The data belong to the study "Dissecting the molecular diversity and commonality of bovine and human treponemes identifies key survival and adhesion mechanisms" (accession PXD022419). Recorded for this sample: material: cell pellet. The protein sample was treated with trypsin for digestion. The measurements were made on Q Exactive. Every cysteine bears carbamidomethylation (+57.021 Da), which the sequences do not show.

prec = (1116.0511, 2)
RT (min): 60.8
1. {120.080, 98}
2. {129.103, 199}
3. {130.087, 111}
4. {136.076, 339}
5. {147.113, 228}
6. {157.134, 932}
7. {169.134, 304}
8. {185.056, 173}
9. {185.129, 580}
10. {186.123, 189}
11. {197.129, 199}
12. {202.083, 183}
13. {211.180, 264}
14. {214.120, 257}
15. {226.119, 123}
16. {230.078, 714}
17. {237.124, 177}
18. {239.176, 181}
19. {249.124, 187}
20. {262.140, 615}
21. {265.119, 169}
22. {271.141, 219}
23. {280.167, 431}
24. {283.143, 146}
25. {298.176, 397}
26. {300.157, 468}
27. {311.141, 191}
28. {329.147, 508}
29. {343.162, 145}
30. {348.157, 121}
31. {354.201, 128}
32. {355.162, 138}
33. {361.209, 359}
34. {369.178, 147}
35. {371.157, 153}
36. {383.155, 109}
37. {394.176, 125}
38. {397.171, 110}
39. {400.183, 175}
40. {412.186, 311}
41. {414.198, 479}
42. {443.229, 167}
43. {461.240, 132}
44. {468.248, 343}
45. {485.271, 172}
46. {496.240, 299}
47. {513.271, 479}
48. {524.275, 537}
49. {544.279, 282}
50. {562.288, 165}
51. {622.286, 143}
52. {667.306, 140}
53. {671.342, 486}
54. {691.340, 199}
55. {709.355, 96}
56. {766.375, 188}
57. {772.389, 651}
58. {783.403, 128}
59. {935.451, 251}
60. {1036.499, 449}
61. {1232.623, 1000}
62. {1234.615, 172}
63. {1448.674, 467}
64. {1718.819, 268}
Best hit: AIDNVGNVSEPVTYTFYVDK
Confidence in the match: firm, 99%
Runners-up: none found
Modified residues: none
Molecular formula: C101H151N23O34
Monoisotopic mass: 2230.0794 Da
Error: +3.7 ppm
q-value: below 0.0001
Protein match: Ig-like domain-containing protein (TPHV1_120073, A0A0B7GQT3)
Protein positions: 301-320
Assignments: 1232.62 y(10) | 157.13 a(2) | 230.08 internal DN | 772.39 y(6) | 262.14 y(2) | 185.13 b(2) | 524.28 y(4) | 329.15 internal DNV | 671.34 y(5) | 414.20 b(4) | 513.27 b(5) | 300.16 b(3) | 1036.50 y(8) | 280.17 internal PVT-H2O | 298.18 internal PVT | 361.21 y(3) | 136.08 Imm-Y | 412.19 internal YTF | 169.13 internal PV-CO | 496.24 b(5)-NH3 | 1718.82 y(15) | 214.12 internal NV | 935.45 y(7) | 147.11 y(1) | 271.14 internal NVG | 129.10 y(1)-H2O | 197.13 internal PV | 311.14 internal FY | 186.12 internal NV-CO | 766.38 b(8)-NH3 | 249.12 internal TF | 202.08 internal DN-CO | 237.12 internal TY-CO | 485.27 a(5) | 265.12 internal TY | 562.29 internal PVTYT | 283.14 internal FY-CO | 343.16 internal IDN | 667.31 b(7)-NH3 | 461.24 internal PVTY | 783.40 b(8) | 394.18 internal YTF-H2O | 130.09 y(1)-NH3 | 397.17 b(4)-NH3 | 120.08 Imm-F | 709.36 internal PVTYTF